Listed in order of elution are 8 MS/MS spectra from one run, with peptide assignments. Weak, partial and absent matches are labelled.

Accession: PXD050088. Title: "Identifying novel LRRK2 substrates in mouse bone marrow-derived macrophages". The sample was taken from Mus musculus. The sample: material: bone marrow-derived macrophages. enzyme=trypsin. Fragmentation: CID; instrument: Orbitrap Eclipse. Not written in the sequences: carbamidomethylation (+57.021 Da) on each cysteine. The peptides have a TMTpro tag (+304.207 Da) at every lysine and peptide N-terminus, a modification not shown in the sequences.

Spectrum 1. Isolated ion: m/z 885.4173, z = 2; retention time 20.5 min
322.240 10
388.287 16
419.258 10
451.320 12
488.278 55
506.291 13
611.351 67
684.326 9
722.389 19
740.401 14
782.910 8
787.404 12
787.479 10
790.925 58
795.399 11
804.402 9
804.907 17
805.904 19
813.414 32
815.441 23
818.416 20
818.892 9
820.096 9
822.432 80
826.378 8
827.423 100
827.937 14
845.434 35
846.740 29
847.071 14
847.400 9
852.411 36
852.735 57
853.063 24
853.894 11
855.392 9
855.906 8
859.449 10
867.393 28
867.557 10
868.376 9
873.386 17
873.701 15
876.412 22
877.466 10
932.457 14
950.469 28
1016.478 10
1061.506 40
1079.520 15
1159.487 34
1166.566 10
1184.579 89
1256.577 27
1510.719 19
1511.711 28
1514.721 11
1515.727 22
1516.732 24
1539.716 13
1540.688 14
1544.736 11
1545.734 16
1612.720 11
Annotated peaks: b_2 at 419.258, y_1 at 451.320, b_3-H3PO4 at 488.278, y_2 at 611.351, b_5-H3PO4 at 722.389, y_4-H2O at 795.399, y_4 at 813.414, b_6-H3PO4 at 859.449, p-H2O 2+ at 876.412, y_5-H2O at 932.457, y_5 at 950.469, b_8-H3PO4 at 1061.506, b_8 at 1159.487, y_7-H2O at 1166.566, y_7 at 1184.579
Putative IDs:
1) GGS(ph)PHHSDCK | fairly high
Error: -0.7 ppm
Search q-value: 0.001
Protein match: Zinc finger protein 703 (Znf703, P0CL69)
Taxon: Mus musculus

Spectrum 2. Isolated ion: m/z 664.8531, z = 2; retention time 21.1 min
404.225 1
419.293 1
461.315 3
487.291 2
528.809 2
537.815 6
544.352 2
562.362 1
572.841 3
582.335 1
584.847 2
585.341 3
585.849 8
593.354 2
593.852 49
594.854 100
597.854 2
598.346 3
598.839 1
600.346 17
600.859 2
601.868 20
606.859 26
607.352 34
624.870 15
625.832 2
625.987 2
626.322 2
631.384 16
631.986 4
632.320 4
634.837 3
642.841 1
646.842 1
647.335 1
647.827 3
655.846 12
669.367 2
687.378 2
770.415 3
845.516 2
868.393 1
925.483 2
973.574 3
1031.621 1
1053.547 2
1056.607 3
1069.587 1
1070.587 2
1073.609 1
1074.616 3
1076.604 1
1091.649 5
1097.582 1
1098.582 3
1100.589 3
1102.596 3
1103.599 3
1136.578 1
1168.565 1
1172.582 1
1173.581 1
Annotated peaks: y_3 at 404.225, b_1 at 461.315, b_7-H3PO4 2+ at 528.809, b_2-H2O at 544.352, b_2 at 562.362, y_5-H2O at 582.335, y_5 at 600.346, b_3-H3PO4 at 631.384, p-H2O 2+ at 655.846, y_6-H3PO4 at 669.367, y_7-H3PO4 at 770.415, y_7 at 868.393, b_5 at 925.483, b_6 at 1053.547, b_7-H3PO4 at 1056.607, b_7-H2O at 1136.578
Putative IDs:
1) RTS(ph)PVQTR | fairly high
Error: -1.3 ppm
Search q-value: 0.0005
Protein match: FAS-associated factor 1 (Faf1, P54731)
Taxon: Mus musculus

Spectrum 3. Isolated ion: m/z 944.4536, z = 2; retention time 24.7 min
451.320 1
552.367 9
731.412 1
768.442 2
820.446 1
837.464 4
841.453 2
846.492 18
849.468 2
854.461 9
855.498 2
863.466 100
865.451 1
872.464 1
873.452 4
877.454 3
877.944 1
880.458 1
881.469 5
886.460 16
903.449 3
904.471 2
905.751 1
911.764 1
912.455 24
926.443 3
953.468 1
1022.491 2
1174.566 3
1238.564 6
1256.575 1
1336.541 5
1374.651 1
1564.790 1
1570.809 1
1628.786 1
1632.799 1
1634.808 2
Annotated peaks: y_1 at 451.320, y_2 at 552.367, y_4 at 768.442, y_5-H3PO4 at 837.464, p-CH4SO 2+ at 912.455, b_5 at 953.468, b_6-H3PO4 at 1022.491, b_8-H3PO4 at 1238.564, b_8 at 1336.541
Putative IDs:
1) SERM(ox)ES(ph)TDTK | fairly high
Error: -0.8 ppm
Protein match: YTH domain-containing protein 1 (Ythdc1, E9Q5K9)
Taxon: Mus musculus

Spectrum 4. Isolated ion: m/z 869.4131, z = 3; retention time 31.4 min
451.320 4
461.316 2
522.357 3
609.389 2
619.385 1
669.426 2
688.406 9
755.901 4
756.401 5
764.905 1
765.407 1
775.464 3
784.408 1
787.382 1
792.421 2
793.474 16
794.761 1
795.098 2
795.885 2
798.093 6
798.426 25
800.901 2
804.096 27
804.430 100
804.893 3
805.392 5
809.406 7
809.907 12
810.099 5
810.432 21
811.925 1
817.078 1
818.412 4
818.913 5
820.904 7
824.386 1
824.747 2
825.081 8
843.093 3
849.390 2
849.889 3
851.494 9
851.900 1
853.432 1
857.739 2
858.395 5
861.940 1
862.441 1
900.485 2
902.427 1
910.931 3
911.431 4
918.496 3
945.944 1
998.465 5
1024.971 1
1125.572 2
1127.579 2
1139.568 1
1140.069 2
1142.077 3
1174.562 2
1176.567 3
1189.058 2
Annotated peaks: y_1 at 451.320, b_1 at 461.316, y_2 at 522.357, y_3 at 609.389, b_3 at 619.385, b_4-H3PO4 at 688.406, y_11-H3PO4 2+ at 755.901, y_11-H3PO4 2+ 13C at 756.401, y_5-H2O at 775.464, y_5 at 793.474, y_11-H2O 2+ at 795.885, y_11 2+ at 804.893, y_11 2+ 13C at 805.392, b_12-H3PO4 2+ at 858.395, y_13-H3PO4 2+ at 861.940, y_13-H3PO4 2+ 13C at 862.441, b_6-H3PO4 at 900.485, y_13 2+ at 910.931, y_13 2+ 13C at 911.431, b_6 at 998.465
Putative IDs:
1) RSAS(ph)PDYNRTNS(ph)PSSAK | fairly high
Error: -0.4 ppm
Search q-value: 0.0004
Protein match: E3 ubiquitin-protein ligase TRIP12 (Trip12, G5E870)
Taxon: Mus musculus

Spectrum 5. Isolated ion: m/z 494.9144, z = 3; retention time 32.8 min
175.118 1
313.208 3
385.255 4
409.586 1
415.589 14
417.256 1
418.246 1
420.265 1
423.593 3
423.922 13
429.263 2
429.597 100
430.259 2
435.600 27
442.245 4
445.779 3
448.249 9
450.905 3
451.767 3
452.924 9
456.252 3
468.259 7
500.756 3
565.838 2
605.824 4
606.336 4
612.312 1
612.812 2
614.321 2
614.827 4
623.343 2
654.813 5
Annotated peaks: y_1 at 175.118, y_3 at 385.255, b_4-H3PO4 2+ at 417.256, b_5-H3PO4 2+ at 500.756, b_7-H3PO4 2+ at 605.824, b_7 2+ at 654.813
Putative IDs:
1) RFS(ph)RS(ph)PIR | fairly high
Error: -1.1 ppm
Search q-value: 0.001
Protein match: Protein SON (Son, Q9QX47)
Taxon: Mus musculus

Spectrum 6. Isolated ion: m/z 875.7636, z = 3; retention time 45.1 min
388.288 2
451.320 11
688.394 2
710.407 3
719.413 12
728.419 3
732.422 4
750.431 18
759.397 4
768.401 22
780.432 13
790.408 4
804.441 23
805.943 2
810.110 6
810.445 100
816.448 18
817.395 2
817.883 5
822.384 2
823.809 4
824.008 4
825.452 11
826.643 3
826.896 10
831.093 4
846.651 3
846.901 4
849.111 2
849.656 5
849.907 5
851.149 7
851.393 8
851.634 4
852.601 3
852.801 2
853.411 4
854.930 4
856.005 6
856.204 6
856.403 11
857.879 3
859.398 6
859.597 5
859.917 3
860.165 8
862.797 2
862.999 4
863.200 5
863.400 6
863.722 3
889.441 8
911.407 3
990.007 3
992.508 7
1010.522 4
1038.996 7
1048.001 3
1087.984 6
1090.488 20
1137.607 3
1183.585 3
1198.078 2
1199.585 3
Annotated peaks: y_1 at 451.320, y_8-H3PO4 2+ at 719.413, y_4-H2O at 732.422, y_4 at 750.431, y_8-H2O 2+ at 759.397, y_8 2+ at 768.401, b_4-H3PO4 at 780.432, b_8 2+ at 790.408, b_9-H3PO4 2+ at 805.943, y_9-NH3 2+ at 817.395, y_10-H3PO4 2+ at 825.452, b_9 2+ at 854.930, b_10-H3PO4 2+ at 889.441, b_6-H3PO4 at 992.508, b_13-H3PO4 2+ at 1038.996, b_13 2+ at 1087.984, b_6 at 1090.488
Putative IDs:
1) RSYS(ph)PDGKES(ph)PSDK | medium
2) RS(ph)YSPDGKES(ph)PSDK | very low

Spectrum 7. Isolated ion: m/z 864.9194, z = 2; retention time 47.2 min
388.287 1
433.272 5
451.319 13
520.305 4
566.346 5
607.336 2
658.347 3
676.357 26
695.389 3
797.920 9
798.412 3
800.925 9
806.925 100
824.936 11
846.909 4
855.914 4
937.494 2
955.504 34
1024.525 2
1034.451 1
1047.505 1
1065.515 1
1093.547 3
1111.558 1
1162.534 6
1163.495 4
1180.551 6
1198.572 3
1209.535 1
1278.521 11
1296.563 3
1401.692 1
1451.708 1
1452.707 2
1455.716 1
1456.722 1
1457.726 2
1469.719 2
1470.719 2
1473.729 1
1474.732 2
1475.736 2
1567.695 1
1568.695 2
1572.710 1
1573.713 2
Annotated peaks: b_1 at 433.272, y_1 at 451.319, b_2 at 520.305, y_2 at 566.346, b_3 at 607.336, b_4-H3PO4 at 676.357, y_3 at 695.389, p-H2O 2+ at 855.914, y_5-H2O at 937.494, y_5 at 955.504, y_6-H3PO4 at 1024.525, b_6 at 1034.451, b_7-H3PO4 at 1065.515, y_7-H3PO4 at 1111.558, b_7 at 1163.495, b_8-H3PO4 at 1180.551, y_7 at 1209.535, b_8 at 1278.521, y_8 at 1296.563
Putative IDs:
1) QSSS(ph)PYEDK | high
Error: -1.3 ppm
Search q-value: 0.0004
Protein match: Serine/arginine repetitive matrix protein 2 (Srrm2, Q8BTI8)
Taxon: Mus musculus

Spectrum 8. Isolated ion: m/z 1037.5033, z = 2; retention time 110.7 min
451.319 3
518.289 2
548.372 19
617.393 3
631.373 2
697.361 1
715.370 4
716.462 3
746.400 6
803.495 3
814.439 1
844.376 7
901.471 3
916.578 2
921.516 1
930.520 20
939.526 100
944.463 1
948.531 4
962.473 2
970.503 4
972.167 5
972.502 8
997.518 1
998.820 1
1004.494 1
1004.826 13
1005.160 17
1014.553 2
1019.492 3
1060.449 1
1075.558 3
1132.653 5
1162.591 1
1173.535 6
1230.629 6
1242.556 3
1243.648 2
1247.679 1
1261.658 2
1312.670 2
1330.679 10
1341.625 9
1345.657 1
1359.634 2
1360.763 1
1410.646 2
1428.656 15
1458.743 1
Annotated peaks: y_1 at 451.319, b_3-H3PO4 at 518.289, y_2 at 548.372, y_3-H3PO4 at 617.393, b_4-H3PO4 at 631.373, y_3-H2O at 697.361, y_3 at 715.370, y_4-H3PO4 at 716.462, b_5-H3PO4 at 746.400, y_5-H3PO4 at 803.495, y_4 at 814.439, b_5 at 844.376, y_5 at 901.471, y_6-H3PO4 at 916.578, b_7-H3PO4 at 962.473, y_6 at 1014.553, b_7 at 1060.449, b_8-H3PO4 at 1075.558, y_8-H3PO4 at 1132.653, b_9-H3PO4 at 1162.591, b_8 at 1173.535, y_8 at 1230.629, b_9-H2O at 1242.556, y_9-H3PO4 at 1247.679, b_10-H3PO4 at 1261.658, b_10-H2O at 1341.625, y_9 at 1345.657, b_10 at 1359.634, y_10-H3PO4 at 1360.763, b_11-H3PO4 at 1428.656, y_10 at 1458.743
Putative IDs:
1) S(ph)GSLDSELSVS(ph)PK | low
2) SGS(ph)LDSELSVS(ph)PK | very low
Protein match: A-kinase anchor protein 13 (Akap13, E9Q394)
Taxon: Mus musculus